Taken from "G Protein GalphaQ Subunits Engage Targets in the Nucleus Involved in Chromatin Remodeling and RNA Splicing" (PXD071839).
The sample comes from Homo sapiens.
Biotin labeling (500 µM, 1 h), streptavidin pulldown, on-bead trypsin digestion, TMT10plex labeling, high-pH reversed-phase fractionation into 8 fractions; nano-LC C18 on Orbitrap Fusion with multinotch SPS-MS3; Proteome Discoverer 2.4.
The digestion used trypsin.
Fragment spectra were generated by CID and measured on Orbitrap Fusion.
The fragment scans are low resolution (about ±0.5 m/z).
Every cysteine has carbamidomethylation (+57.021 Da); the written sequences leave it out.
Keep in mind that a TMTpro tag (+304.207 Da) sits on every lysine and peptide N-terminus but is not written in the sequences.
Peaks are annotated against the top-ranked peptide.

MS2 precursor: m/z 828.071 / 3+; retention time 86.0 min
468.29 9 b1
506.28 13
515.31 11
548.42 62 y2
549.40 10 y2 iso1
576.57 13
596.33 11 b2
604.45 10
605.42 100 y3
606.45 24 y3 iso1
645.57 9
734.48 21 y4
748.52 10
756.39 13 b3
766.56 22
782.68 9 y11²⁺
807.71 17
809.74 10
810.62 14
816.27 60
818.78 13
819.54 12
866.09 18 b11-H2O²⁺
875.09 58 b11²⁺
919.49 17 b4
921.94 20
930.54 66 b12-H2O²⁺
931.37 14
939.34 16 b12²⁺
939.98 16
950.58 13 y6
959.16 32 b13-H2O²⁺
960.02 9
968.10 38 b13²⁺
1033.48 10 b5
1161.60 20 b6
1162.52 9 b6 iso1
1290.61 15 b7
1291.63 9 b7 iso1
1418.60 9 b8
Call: YQCYNQEQNDTEGPK [99%]
Modifications: only the fixed ones
Chemical formula: C93[13C]14H162N24[15N]4O37S
Matched intensity: 68%
Bonds covered: 12 of 14
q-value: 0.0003
Source protein: Centrosome-associated protein 350 (CEP350, Q5VT06)
Location: 2588-2602
Taxon: Homo sapiens
Measured neutral mass: 2481.191 Da